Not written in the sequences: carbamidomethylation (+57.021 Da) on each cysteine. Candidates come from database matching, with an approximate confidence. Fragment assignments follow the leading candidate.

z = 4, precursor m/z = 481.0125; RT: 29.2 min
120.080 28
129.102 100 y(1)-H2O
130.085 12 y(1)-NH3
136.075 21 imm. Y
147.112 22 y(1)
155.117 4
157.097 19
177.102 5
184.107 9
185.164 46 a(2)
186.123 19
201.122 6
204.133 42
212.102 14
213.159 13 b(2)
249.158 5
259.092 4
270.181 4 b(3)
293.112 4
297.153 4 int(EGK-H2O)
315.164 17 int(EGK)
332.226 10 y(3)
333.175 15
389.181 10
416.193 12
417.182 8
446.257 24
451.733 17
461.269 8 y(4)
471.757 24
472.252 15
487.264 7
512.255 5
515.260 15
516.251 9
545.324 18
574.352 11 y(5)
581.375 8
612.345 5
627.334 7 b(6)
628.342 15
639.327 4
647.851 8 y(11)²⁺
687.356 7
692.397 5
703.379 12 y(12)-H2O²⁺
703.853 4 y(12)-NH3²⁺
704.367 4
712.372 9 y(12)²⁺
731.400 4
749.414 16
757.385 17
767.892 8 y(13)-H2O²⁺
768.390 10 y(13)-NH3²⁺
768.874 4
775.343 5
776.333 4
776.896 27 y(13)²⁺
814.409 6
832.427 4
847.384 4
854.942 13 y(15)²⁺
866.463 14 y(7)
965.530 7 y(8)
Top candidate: IVGVEESNKVYELEGKK
Confidence: very strong
Modifications: none
Bond coverage: 11 of 16
From protein: RNA polymerase-associated protein RTF1 homolog (rtfo-1, G5EBY0)
Location: 305-321
Organism: Caenorhabditis elegans
Order taken from the database: I1-V2, S7-K9, Y11-E12, G15-K16

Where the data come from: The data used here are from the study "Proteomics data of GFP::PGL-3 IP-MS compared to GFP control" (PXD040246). This sample is of Caenorhabditis elegans origin. Conditions of this sample: material: embryos; treatment: heat stress (26 °C); extract: GFP-Trap immunoprecipitation. Peptides were generated by digestion with trypsin. Setup: Orbitrap Exploris 480, HCD.